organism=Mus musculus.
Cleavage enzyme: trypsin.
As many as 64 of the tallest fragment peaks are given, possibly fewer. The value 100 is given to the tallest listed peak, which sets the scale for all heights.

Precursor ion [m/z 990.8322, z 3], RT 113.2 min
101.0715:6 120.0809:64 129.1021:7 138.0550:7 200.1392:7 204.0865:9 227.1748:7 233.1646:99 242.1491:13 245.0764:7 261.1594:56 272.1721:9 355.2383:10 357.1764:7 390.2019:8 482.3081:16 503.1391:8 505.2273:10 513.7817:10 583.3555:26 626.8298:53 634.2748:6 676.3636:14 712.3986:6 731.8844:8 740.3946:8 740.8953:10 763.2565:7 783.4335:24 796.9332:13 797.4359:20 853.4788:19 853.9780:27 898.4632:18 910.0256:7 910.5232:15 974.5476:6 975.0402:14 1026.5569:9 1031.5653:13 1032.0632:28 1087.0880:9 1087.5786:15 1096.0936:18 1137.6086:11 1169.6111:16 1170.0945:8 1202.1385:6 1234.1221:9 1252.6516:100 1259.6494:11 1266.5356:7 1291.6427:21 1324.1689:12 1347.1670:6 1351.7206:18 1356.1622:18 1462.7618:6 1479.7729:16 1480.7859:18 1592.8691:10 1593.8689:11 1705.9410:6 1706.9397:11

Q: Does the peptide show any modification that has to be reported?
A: Yes. Modification(s): oxidation on M6.

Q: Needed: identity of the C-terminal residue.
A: R (arginine).

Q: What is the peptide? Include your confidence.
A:
1. FLEDEM[Oxidation]QNEILIQVPEKDAETPLPR [99%]

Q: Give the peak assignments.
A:
272.1721  y2
482.3081  y4
583.3555  y5
712.3986  y6
783.4335  y7
898.4632  y8
1026.5569  y9
513.7817  y9 2+
1252.6516  y11
626.8298  y11 2+
1351.7206  y12
676.3636  y12 2+
1479.7729  y13
740.3946  y13 2+
1592.8691  y14
796.9332  y14 2+
1705.9410  y15
853.4788  y15 2+
910.0256  y16 2+
974.5476  y17 2+
1031.5653  y18 2+
261.1594  b2
390.2019  b3
505.2273  b4
634.2748  b5
1462.7618  y13-NH3
731.8844  y13-NH3 2+
1087.0880  y19-NH3 2+
1347.1670  y23-NH3 2+
233.1646  a2
227.1748  IL internal
242.1491  IQ internal
245.0764  ED internal
357.1764  NEI internal
101.0715  immonium Q
120.0809  immonium F
740.8953  y13 2+ M+1
797.4359  y14 2+ M+1
853.9780  y15 2+ M+1
910.5232  y16 2+ M+1
1032.0632  y18 2+ M+1
1480.7859  y13 M+1
1593.8689  y14 M+1
1706.9397  y15 M+1